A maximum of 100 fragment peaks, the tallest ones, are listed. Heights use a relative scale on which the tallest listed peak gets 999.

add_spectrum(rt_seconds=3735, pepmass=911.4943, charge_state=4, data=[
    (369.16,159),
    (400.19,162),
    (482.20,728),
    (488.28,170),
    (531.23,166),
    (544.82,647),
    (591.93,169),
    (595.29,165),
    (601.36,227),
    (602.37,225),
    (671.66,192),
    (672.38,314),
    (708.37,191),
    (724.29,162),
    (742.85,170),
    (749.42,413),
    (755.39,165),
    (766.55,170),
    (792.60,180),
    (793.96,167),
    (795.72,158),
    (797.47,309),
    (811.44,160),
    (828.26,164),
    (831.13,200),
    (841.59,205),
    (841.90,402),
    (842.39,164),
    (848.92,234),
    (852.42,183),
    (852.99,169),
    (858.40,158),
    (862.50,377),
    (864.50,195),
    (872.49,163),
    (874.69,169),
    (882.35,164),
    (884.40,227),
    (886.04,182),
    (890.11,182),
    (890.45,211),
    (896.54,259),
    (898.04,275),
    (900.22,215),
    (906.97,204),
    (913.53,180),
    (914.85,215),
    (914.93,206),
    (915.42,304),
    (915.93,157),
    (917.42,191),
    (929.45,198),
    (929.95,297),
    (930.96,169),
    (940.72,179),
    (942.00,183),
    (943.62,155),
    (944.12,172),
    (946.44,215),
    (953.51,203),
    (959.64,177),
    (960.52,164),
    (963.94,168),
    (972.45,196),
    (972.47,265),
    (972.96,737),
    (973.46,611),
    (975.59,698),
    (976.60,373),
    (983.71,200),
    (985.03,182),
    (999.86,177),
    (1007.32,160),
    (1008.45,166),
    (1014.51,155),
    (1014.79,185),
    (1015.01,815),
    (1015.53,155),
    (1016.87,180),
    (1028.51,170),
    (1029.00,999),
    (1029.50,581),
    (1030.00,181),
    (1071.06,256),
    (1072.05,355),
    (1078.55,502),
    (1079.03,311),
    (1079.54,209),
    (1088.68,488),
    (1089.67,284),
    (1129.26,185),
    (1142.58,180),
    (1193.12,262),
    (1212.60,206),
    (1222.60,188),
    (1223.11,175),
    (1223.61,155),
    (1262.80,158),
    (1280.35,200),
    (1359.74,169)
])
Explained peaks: 488.28: b9++ | 544.82: b10++ | 601.36: b11++ | 749.42: b7+ | 793.96: b15++ | 862.50: b8+ | 864.50: y9+ | 972.96: y19++ | 975.59: b9+ | 976.60: b9+ isotope | 1029.00: y20++ | 1078.55: y21++ | 1088.68: b10+ | 1089.67: b10+ isotope | 1142.58: y22++ | 1193.12: y23++ | 1359.74: b13+
Best hit: LVHAQSILLILGTQVLLM[+15.9949]GAAEAYRTGN[+0.9840]GLGNFGK
Match confidence: moderate, 70%
Next best: LVHAQSILLILGTQVLLM[+15.9949]GAAEAYRTGNGLGN[+0.9840]FGK (very low, 15%)
Localization is not certain.

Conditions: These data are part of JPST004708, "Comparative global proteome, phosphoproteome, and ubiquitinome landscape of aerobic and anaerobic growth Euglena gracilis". The biological source of the sample is Euglena gracilis. Recorded for this sample: strain: NIES-48; material: cells; treatment: anaerobic (sealed, dark, no shaking, 2 days); medium: nitrogen-free modified Cramer-Myers medium pH 3.5; extract: K-epsilon-GG ubiquitin remnant peptide enrichment; method: timsTOF HT, 60 min gradient, DDA. Enzymatic digestion was performed using trypsin. Fragment tolerance: 0.5 m/z.